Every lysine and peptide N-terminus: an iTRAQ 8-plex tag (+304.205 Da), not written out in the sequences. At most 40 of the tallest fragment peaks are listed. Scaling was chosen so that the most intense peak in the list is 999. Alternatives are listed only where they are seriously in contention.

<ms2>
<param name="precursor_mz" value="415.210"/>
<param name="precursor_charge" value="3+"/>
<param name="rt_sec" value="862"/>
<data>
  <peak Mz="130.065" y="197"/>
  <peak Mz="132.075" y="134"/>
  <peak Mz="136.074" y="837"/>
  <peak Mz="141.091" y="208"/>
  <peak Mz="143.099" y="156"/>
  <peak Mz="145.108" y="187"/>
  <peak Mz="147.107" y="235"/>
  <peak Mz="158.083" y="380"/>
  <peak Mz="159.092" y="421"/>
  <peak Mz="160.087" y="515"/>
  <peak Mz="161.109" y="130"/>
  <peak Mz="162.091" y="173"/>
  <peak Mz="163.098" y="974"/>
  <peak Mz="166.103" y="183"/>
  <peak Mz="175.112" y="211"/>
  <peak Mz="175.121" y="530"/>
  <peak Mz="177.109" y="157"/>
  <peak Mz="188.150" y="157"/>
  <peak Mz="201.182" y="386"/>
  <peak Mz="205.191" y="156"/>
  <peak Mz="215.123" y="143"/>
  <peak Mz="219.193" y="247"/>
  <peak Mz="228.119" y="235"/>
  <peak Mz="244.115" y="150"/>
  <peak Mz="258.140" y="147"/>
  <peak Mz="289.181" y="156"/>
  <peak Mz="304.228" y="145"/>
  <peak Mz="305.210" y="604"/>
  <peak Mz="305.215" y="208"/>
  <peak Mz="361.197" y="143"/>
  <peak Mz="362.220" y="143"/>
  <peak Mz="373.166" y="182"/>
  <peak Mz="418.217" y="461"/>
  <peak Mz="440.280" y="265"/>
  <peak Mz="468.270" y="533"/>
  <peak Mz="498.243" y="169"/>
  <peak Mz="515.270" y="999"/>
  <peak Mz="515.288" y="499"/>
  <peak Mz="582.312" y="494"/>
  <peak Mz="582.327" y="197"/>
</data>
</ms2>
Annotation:
- 136.074: imm. Y
- 159.092: imm. W
- 175.121: y1
- 258.140: y4(2+)
- 305.210: tag ion
- 361.197: y2
- 418.217: y3
- 440.280: a1
- 468.270: b1
- 498.243: y4-NH3
- 515.270: y4
- 582.312: b2
Possible peptides: {"YNM(ox)PGWR": "99%"}
Mods: oxidation on M3
Calculated mass: 1242.6122 Da
Cleavages seen: 6 of 6
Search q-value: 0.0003
Source protein: Uncharacterized protein (TEU_09485, A0A097QVP6)
Measured neutral mass: 1242.608 Da
Stretches of unproven order: none

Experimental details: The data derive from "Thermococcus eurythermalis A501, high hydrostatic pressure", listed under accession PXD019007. Sample source (organism): Thermococcus eurythermalis. Conditions of this sample: strain: A501; material: cells; medium: Thermococcales rich medium; genome: CP008887-CP008888. Enzymatic digestion was performed using trypsin. The instrument used was TripleTOF 5600.